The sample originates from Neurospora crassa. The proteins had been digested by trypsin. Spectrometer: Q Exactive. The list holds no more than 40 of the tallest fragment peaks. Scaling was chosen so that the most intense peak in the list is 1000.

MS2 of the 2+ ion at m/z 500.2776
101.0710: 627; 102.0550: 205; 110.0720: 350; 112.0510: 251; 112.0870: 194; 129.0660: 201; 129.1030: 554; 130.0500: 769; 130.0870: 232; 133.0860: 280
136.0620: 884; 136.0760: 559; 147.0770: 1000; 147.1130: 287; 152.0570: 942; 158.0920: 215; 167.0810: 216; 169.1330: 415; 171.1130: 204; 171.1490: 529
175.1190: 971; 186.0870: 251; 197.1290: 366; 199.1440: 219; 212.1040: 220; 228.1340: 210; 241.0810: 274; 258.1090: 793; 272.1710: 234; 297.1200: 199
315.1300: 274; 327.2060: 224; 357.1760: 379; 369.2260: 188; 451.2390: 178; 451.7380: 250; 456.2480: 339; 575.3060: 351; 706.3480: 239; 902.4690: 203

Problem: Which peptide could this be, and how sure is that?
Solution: VVQEVLGQQ - secure

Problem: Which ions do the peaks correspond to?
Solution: 147.0770 (y1); 199.1440 (b2); 327.2060 (b3); 456.2480 (b4); 129.0660 (y1-H2O); 130.0500 (y1-NH3); 258.1090 (y2-NH3); 315.1300 (y3-NH3); 171.1490 (a2); 357.1760 (internal VQE); 101.0710 (imm. Q); 102.0550 (imm. E)

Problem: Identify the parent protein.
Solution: 3'(2'),5'-bisphosphate nucleotidase (NCU04069, Q7RZE9), residues 420 to 428.

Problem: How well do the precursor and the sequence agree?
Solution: The theoretical m/z is 500.2771, which gives an error of +1.0 ppm.

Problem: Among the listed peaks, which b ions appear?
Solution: b2, b3 and b4.